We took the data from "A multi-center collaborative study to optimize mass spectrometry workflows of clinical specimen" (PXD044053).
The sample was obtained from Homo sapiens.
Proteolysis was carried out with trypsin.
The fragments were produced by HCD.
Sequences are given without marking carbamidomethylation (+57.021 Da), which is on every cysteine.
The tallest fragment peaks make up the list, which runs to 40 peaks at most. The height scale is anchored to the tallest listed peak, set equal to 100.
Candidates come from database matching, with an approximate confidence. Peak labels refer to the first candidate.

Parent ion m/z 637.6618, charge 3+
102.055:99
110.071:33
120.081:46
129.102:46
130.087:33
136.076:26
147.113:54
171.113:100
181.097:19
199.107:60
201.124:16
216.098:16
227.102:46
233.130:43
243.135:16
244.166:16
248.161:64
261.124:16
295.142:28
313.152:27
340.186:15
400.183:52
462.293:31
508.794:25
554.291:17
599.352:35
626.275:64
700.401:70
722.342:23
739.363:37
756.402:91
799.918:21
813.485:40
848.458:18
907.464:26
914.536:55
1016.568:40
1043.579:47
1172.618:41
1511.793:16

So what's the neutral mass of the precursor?
The m/z less the proton mass (1.00728), all multiplied by 3, is 1909.964 Da.

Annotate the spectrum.
y1 = 147.113 | y2 = 248.161 | y4 = 462.293 | y5 = 599.352 | y6 = 700.401 | y7 = 813.485 | y8 = 914.536 | y9 = 1043.579 | y10 = 1172.618 | y13 = 1511.793 | y13²⁺ = 756.402 | y14²⁺ = 799.918 | y16²⁺ = 907.464 | b2 = 199.107 | b3 = 313.152 | b4 = 400.183 | b6 = 626.275 | b7 = 739.363 | y1-H2O = 129.102 | y1-NH3 = 130.087 | b2-H2O = 181.097 | b3-H2O = 295.142 | b7-NH3 = 722.342 | a2 = 171.113 | TN internal = 216.098 | PE internal = 227.102 | EL internal = 243.135 | PEL internal = 340.186 | immonium E = 102.055 | immonium H = 110.071

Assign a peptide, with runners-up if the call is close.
{"PTNSPELEETLTHTITK": "confident"}

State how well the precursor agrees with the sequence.
+0.1 ppm, based on a calculated m/z of 637.6617.

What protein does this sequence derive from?
Kininogen-1 (KNG1, P01042), residues 272 to 288.

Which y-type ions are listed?
y1, y2, y4, y5, y6, y7, y8, y9, y10, y13, y14 and y16.